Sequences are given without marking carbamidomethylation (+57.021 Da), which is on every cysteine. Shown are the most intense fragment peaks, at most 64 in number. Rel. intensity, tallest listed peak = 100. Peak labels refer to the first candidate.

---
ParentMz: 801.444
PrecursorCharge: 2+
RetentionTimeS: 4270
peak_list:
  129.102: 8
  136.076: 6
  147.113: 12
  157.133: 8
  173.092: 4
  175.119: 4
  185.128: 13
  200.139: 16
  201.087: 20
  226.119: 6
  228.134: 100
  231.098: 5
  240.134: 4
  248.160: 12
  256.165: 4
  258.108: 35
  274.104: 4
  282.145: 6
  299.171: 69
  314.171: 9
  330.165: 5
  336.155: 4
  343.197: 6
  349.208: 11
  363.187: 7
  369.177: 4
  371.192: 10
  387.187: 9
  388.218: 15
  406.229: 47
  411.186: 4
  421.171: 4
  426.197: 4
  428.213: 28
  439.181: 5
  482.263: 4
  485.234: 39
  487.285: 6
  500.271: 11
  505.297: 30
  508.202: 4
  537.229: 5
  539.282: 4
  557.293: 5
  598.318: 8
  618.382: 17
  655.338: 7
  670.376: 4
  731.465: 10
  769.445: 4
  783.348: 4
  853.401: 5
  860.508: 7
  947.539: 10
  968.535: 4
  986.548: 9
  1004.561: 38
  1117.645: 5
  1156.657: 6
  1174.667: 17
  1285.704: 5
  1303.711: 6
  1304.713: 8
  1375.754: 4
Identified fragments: y1 at 147.113; y2 at 248.160; y3 at 349.208; y4 at 406.229; y5 at 505.297; y6 at 618.382; y7 at 731.465; y8 at 860.508; y9 at 947.539; y10 at 1004.561; y11 at 1117.645; y12 at 1174.667; y13 at 1303.711; b2 at 228.134; b3 at 299.171; b4 at 428.213; b5 at 485.234; b6 at 598.318; b7 at 655.338; y1-H2O at 129.102; y4-H2O at 388.218; y5-H2O at 487.285; y10-H2O at 986.548; y12-H2O at 1156.657; y13-H2O at 1285.704; b9-H2O at 853.401; a2 at 200.139; IA-CO internal at 157.133; AE-CO internal at 173.092; IA internal at 185.128; AE internal at 201.087; AEG internal at 258.108; GSE internal at 274.104; IAE internal at 314.171; SEL internal at 330.165; IAEG internal at 371.192; LGSE internal at 387.187; y13 13C at 1304.713
Putative IDs:
* [+43.0058]-AIAEGLGSELLVGTTK	firm
PTMs: carbamylation on the N-terminus
Formula: C69H120N18O25
Source protein: Echinoderm microtubule-associated protein-like 3 (EML3, Q32P44)
Protein's organism: Homo sapiens
Neutral mass: 1600.873 Da
Stretches of unproven order: A1-I2

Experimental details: Sample species: Homo sapiens. The sample: clinical group: histologically normal; time: adult; material: CD4+ T cells; extract: basic reversed-phase peptide fractionation; method: basic reversed-phase fractionation, LTQ Orbitrap Elite; fraction: 22. The protein sample was treated with trypsin for digestion. Fragmentation used: HCD.